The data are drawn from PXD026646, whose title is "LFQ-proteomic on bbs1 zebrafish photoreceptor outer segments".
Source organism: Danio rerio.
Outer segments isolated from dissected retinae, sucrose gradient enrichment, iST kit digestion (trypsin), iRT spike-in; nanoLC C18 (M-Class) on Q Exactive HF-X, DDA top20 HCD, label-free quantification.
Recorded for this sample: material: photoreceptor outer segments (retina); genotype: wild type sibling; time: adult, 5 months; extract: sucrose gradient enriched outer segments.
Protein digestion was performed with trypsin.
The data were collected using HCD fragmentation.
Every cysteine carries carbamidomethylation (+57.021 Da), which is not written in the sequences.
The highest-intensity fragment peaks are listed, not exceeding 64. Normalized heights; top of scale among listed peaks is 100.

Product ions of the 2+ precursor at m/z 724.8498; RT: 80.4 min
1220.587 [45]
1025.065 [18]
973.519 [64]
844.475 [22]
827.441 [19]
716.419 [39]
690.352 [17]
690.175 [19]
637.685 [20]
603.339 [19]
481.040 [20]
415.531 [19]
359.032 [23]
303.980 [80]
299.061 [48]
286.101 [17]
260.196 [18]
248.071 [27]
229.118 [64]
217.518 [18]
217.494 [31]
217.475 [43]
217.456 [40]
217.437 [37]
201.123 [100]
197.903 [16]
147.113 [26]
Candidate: DLSCEQLDDILK, secure, 99%
Modified residues: only the fixed ones | Precursor error: -1.0 ppm | Intensity explained: 49% | Backbone bonds with an ion: 7 of 11 | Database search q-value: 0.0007 | Neutral mass: 1447.685 Da | Stretches of unproven order: D1-L2, S3-C4, D8-I10
Fragment annotation:
- a2, 201.12
- y8, 973.52
- b2, 229.12
- y10, 1220.59
- y6, 716.42
- SC internal, 248.07
- y1, 147.11
- y7, 844.48
- y5, 603.34
- y7-NH3, 827.44
- y2, 260.20